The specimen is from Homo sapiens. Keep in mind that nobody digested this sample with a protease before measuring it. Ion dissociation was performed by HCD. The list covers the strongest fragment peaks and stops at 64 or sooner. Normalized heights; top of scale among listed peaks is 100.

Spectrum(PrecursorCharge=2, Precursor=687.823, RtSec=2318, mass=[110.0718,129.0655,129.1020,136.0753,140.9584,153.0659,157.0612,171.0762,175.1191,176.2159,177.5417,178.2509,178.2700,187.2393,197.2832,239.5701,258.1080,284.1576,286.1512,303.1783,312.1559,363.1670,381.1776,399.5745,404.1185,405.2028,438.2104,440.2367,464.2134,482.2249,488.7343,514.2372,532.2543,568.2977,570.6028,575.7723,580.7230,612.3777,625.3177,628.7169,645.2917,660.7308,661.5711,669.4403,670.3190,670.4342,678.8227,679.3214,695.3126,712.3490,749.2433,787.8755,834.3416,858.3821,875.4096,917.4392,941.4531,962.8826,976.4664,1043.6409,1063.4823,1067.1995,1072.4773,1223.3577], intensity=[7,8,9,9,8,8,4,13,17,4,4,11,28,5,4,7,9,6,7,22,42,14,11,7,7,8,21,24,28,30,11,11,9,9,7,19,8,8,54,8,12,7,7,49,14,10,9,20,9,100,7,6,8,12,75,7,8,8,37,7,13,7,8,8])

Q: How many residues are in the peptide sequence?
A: 12 residues long.

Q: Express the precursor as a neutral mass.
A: The calculation (m/z − 1.00728) × 2 returns 1373.631 Da.

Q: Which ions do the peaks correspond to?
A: 175.1191: y1+ +R, 303.1783: y2+ +Q, 440.2367: y3+ +H, 568.2977: y4+ +Q, 625.3177: y5+ +G, 712.3490: y6+ +S, 875.4096: y7+ +Y, 438.2104: y7++, 976.4664: y8+ +T, 488.7343: y8++, 532.2543: y9++ +S, 575.7723: y10++ +S, 312.1559: b3+ +[Gln->pyro-Glu]-QLS, 1072.4773: b10+, 286.1512: y2-NH3+, 858.3821: y7-NH3+, 381.1776: b4-H2O+, 482.2249: b5-H2O+, 645.2917: b6-H2O+, 284.1576: a3+, 678.8227: parent-H2O++, 110.0718: imm. H, 136.0753: imm. Y

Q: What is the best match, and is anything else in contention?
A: [Gln->pyro-Glu]-QLSSTYSGQHQR
Estimated probability: 0.99
Runners-up: none

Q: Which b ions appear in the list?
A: b3 and b10.